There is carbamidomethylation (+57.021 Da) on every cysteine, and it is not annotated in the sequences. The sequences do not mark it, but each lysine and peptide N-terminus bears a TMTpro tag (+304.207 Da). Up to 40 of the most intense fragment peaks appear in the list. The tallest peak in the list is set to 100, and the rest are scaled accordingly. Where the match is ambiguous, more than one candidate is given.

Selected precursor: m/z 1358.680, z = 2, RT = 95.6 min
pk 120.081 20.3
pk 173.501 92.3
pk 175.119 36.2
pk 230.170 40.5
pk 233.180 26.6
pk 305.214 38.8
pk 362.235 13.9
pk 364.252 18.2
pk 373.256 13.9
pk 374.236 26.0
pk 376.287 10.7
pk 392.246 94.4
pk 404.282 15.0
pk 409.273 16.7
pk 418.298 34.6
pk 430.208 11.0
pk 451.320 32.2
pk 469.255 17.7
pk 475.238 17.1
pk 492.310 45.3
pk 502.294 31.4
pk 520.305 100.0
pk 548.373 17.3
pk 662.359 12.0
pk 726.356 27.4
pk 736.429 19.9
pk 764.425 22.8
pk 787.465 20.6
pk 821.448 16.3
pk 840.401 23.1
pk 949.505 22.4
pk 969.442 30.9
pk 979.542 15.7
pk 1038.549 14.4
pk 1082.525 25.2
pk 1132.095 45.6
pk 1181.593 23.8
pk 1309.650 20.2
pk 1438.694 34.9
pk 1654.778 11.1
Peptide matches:
1. SQPFGQLTDEQVIENAGEFFR - 99%
Mods: only the fixed ones; Calculated monoisotopic mass: 2715.3465 Da; Cleavages seen: 15 of 20; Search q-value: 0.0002; Protein match: Epithelial discoidin domain-containing receptor 1 (Ddr1, Q63474); Location: 839-859; Taxon: Rattus norvegicus; Measured neutral mass: 2715.345 Da
Identified fragments:
b2	520.305
b1	392.246
a2	492.310
intact tag	305.214
y1	175.119
y12	1438.694
b2-H2O	502.294
y8	969.442
y6	726.356
y9	1082.525
y10	1181.593
y7	840.401
b4	764.425
b6	949.505
imm F	120.081
y11	1309.650
a4	736.429
a1	364.252
y3	469.255
b5	821.448
y14	1654.778
internal QPFG	430.208

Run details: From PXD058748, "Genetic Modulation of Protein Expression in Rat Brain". The sample is from Rattus norvegicus. Whole brain lysed in urea, Lys-C and trypsin digestion, 11-plex or 16-plex TMT labelling, offline basic reversed-phase fractionation, acidic LC-MS/MS on Orbitrap Fusion. Sample conditions: material: whole brain. Proteins were cut into peptides with trypsin. Note that the data were acquired on Orbitrap Fusion with HCD fragmentation.